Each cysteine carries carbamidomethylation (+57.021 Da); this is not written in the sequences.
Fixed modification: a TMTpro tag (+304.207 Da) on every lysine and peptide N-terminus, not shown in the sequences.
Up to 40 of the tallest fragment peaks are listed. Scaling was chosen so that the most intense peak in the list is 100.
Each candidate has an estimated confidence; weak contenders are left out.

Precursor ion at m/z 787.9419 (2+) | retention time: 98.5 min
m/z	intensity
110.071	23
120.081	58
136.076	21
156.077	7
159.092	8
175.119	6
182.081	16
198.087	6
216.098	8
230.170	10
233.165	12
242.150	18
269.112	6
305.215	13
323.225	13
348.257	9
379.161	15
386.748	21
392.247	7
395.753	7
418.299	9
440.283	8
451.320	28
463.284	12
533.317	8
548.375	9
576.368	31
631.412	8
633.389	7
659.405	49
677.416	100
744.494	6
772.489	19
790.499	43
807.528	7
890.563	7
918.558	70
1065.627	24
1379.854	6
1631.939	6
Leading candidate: SALTIQFIQSY (0.99)
Elemental formula: C67[13C]7H116N14[15N]2O21; Error: +1.0 ppm; Cleavages seen: 9 of 10; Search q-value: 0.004; Neutral mass: 1573.869 Da
Interpreted peaks:
  182.081 y1
  269.112 y2
  392.247 b1
  463.284 b2
  576.368 b3
  677.416 b4
  790.499 b5
  918.558 b6
  1065.627 b7
  379.161 y3-H2O
  659.405 b4-H2O
  772.489 b5-H2O
  548.375 a3
  890.563 a6
  198.087 int QS-H2O
  216.098 int QS
  242.150 int IQ
  120.081 immonium F
  136.076 immonium Y
  305.215 tag ion

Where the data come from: Species of origin: Rattus norvegicus. Experimental condition: material: hippocampus; time: young adult (8 weeks old at start); tmt mix: ethanol gavage and water gavage rats; fraction: 13. Proteins were proteolysed with trypsin. The measurements were made on Q Exactive HF.